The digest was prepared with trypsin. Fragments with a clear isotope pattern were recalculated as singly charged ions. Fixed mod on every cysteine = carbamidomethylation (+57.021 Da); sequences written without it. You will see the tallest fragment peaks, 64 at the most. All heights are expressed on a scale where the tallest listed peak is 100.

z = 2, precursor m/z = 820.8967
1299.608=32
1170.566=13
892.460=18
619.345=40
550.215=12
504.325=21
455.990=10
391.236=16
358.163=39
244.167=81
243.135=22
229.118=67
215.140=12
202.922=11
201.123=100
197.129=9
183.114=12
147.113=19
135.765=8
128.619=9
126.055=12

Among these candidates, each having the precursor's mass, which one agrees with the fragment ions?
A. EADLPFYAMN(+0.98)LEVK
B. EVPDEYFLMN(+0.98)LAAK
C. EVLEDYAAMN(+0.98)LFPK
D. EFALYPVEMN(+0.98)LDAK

Pick C, EVLEDYAAMN(+0.98)LFPK.

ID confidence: 0.98
Identified fragments: 147.113 y_1, 201.123 a_2, 215.140 int. LE-28, 229.118 b_2, 243.135 int. LE, 244.167 y_2, 358.163 int. LED, 391.236 y_3, 504.325 y_4, 619.345 y_5, 892.460 y_8, 1170.566 y_10, 1299.608 y_11